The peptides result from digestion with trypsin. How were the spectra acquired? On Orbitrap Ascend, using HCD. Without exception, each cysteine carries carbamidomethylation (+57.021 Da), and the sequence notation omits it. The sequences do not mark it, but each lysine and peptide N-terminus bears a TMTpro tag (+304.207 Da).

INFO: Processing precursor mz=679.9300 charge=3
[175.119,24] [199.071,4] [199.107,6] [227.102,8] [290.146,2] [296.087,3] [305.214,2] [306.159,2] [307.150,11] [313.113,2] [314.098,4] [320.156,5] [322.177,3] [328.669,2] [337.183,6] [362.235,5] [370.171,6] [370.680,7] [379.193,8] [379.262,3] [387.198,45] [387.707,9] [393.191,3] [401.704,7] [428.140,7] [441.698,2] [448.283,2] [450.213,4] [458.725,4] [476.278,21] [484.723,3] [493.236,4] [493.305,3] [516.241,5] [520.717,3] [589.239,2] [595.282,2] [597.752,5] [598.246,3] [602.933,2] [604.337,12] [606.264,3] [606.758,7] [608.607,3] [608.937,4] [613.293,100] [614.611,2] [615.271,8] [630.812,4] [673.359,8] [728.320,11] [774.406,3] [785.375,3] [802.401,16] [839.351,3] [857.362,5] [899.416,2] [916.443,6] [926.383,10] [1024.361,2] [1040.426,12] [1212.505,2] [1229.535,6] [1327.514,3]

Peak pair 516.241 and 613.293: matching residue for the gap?
Observed difference: 97.052. Matching residue: proline (P). Residue mass: 97.053.

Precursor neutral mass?
With 1.00728 as the proton mass, (m/z − 1.00728) × 3 = 2036.768 Da.

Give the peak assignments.
y(1)+ 175.119
y(2)+ 290.146
y(3)+ 387.198
y(4)+ 516.241
y(5)+ 613.293
y(5)++ 307.150
y(6)+ 728.320
y(7)+ 857.362
y(8)+ 1024.361
b(1)+ 362.235
b(2)+ 476.278
b(3)+ 604.337
y(3)-NH3+ 370.171
y(5)-H2O+ 595.282
y(7)-H2O+ 839.351
y(8)-H3PO4+ 926.383
y(9)-H3PO4+ 1040.426
y(9)-H3PO4++ 520.717
b(4)-H3PO4+ 673.359
b(5)-H3PO4+ 802.401
b(6)-H3PO4+ 916.443
b(9)-H3PO4+ 1327.514
a(2)+ 448.283
internal PE-CO 199.107
internal PE 227.102
cleaved tag 305.214

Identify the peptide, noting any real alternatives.
GNQS[Phospho]ENS[Phospho]EDPEPDR [secure]